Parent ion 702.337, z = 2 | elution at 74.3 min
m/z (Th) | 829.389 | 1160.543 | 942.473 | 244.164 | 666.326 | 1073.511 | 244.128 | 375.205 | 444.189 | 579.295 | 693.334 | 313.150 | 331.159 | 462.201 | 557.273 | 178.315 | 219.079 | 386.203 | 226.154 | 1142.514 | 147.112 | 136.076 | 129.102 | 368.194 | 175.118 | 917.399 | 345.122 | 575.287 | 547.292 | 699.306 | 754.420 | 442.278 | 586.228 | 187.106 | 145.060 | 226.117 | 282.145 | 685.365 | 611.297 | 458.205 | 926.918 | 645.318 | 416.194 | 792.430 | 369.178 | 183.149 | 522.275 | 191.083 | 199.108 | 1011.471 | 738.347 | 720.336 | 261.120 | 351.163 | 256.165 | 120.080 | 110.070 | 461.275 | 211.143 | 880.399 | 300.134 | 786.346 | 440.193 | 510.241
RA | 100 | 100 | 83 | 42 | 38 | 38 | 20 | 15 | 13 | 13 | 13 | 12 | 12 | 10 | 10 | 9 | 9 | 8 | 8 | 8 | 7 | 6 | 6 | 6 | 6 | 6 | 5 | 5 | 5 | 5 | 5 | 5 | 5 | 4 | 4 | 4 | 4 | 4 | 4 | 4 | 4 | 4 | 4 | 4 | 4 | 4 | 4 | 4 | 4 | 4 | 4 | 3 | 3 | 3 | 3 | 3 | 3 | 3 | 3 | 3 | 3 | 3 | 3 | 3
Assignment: SGVSMLYSGFMPK
Posterior probability: 0.99
Elemental formula: C63H98N14O18S2 | Calculated mass: 1402.6625 Da | Bonds covered: 11 of 12 | Neutral mass: 1402.659 Da | Termini: one end was not made by the enzyme
Fragment ions:
mz,ion
829.389,y7
1160.543,y10
942.473,y8
244.164,y2
666.326,y6
1073.511,y9
244.128,b3
375.205,y3
444.189,b5-H2O
579.295,y5
693.334,parent-H2O^2
313.150,b4-H2O
331.159,b4
462.201,b5
557.273,b6-H2O
219.079,internal-SM
226.154,y2-H2O
147.112,y1
136.076,imm. Y
129.102,y1-H2O
575.287,b6
547.292,a6
187.106,internal-VS
145.060,b2
226.117,b3-H2O
522.275,y4
191.083,internal-SM-CO
738.347,b7
720.336,b7-H2O
120.080,imm. F

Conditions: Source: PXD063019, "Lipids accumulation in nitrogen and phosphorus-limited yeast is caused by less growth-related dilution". Species in the dataset: Yarrowia lipolytica and Rhodotorula toruloides. Conditions of this sample: strain: IFO0880; material: cells; method: label-free data-dependent acquisition, Orbitrap Fusion Lumos. Proteins were cut into peptides with trypsin. Tandem mass spectra were obtained by HCD.